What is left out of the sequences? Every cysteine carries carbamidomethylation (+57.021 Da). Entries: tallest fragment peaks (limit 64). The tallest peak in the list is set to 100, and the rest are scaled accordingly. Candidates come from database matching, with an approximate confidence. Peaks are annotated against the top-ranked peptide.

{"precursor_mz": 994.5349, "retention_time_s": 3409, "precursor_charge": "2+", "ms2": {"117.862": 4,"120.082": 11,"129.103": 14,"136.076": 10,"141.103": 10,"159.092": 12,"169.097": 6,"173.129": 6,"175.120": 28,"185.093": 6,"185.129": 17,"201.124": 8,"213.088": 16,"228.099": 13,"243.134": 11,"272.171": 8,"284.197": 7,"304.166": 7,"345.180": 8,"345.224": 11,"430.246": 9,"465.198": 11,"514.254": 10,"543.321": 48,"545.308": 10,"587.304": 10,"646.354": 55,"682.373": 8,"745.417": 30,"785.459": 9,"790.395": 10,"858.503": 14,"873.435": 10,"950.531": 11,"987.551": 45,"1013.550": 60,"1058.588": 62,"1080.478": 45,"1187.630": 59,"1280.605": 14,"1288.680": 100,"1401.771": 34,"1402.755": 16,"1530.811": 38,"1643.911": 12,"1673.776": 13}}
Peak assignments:
- 175.120: y(1)
- 345.224: y(3)
- 545.308: y(5)
- 646.354: y(6)
- 745.417: y(7)
- 858.503: y(8)
- 987.551: y(9)
- 1058.588: y(10)
- 1187.630: y(11)
- 1288.680: y(12)
- 1401.771: y(13)
- 1530.811: y(14)
- 1643.911: y(15)
- 345.180: b(4)
- 587.304: b(6)
- 228.099: b(3)-H2O
- 682.373: b(7)-H2O
- 173.129: internal VT-CO
- 201.124: internal VT
- 243.134: internal LE
Proposed peptides:
1. ASSVLELTEAELVTAEAVR: 0.99
Calculated monoisotopic mass: 1987.0474 Da
Mass error: +4.0 ppm
Explained intensity: 59%
Order not fixed by the main ion series: A1-V4, A15-E16, A17-V18

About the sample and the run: The sample was taken from Homo sapiens. Precursors were fragmented using HCD.